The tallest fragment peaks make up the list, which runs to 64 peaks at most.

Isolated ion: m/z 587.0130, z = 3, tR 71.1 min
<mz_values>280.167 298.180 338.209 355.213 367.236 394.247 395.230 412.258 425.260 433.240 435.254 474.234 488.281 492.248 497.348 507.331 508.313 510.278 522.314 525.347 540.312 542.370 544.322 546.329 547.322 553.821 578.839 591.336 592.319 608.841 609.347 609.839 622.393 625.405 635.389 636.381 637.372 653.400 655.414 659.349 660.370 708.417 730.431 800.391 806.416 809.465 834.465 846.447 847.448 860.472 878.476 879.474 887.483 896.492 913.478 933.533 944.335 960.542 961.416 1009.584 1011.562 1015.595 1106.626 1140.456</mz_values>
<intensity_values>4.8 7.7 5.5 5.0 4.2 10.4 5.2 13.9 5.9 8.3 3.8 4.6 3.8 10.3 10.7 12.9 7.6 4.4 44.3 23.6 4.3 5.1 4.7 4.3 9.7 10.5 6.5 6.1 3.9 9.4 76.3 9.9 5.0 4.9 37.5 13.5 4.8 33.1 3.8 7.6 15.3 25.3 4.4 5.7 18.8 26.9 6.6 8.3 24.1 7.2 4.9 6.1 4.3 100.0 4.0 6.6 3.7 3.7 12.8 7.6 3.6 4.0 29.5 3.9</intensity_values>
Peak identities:
  425.260 y3
  522.314 y4
  609.347 y5
  708.417 y6
  809.465 y7
  896.492 y8
  1009.584 y9
  1106.626 y10
  553.821 y10(2+)
  412.258 b4
  525.347 b5
  653.400 b6
  591.336 y5-H2O
  592.319 y5-NH3
  878.476 y8-H2O
  879.474 y8-NH3
  608.841 y11-H2O(2+)
  338.209 b3-NH3
  394.247 b4-H2O
  395.230 b4-NH3
  507.331 b5-H2O
  508.313 b5-NH3
  635.389 b6-H2O
  636.381 b6-NH3
  933.533 b9-NH3
  497.348 a5
  625.405 a6
  280.167 int. PIS-H2O
  298.180 int. PIS
What it could be:
* QLLGLQPISTVSPLHR | 99%
Mods: none | Molecular formula: C79H135N23O22 | Precursor error: +1.1 ppm | Matched intensity: 70% | Cleavages seen: 10 of 15 | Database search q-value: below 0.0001 | Protein: Protein mono-ADP-ribosyltransferase PARP4 (PARP4, Q9UKK3) | Location: 1702-1717 | Species: Homo sapiens

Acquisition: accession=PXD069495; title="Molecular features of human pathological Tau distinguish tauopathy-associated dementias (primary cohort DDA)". Organism of origin: Homo sapiens. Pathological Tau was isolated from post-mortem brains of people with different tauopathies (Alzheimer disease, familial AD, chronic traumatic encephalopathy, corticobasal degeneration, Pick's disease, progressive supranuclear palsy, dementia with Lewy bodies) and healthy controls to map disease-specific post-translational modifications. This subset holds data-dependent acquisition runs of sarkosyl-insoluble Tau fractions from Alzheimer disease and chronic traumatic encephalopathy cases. The sample: material: cerebral cortex; clinical group: chronic traumatic encephalopathy; extract: sarkosyl-insoluble fraction. Protease: trypsin. Spectrometer: timsTOF Pro.